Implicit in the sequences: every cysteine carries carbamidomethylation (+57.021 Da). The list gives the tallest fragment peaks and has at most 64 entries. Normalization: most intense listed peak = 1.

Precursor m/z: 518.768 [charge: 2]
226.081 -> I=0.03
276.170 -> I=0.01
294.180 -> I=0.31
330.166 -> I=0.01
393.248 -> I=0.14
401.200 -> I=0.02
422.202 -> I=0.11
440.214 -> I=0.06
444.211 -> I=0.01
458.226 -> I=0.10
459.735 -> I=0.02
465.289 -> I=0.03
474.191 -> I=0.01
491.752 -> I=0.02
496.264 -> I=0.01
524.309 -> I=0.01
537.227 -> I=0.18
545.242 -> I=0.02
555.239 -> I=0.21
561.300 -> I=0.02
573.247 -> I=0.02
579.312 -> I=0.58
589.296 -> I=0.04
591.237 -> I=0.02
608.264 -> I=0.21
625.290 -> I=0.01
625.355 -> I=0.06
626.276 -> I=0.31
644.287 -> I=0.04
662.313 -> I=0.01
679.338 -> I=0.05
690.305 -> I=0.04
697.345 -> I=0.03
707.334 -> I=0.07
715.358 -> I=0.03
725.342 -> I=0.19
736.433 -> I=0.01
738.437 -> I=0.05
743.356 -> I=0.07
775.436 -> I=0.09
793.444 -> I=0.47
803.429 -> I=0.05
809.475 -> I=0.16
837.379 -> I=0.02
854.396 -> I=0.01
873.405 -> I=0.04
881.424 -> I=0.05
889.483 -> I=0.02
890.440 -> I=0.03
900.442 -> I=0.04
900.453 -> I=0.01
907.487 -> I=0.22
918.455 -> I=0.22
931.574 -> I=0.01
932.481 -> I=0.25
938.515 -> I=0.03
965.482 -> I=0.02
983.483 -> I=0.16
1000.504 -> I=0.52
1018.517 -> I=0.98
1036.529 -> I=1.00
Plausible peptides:
#1 ENK(+86.04)DAVFK - probable, 90%
Mods: hydroxyisobutyrylation on K3; Formula: C46H73N11O16; Calculated monoisotopic mass: 1035.5237 Da; Intensity explained: 53%; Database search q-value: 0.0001; Protein's organism: Mus musculus; Measured neutral mass: 1035.521 Da; Residues the ladder does not order: F7-K8
What each peak is: b2-H2O = 226.081, y2-H2O = 276.170, y2 = 294.180, y3 = 393.248, int(K(+86.04)DA) = 401.200, b3-H2O = 440.214, int(NK(+86.04)D) = 444.211, b3 = 458.226, b4-H2O = 555.239, y5-H2O = 561.300, b4 = 573.247, y5 = 579.312, b5-H2O = 626.276, b5 = 644.287, a6 = 715.358, b6-H2O = 725.342, b6 = 743.356, y6-H2O = 775.436, y6 = 793.444, b7-NH3 = 873.405, y7-H2O = 889.483, y7 = 907.487, p = 1036.529

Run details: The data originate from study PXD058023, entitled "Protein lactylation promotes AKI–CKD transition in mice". Taxon: Mus musculus. Peptides were generated by digestion with trypsin. Recorded on timsTOF Pro. Where isotope peaks gave a fragment's charge, it was converted to its singly charged m/z.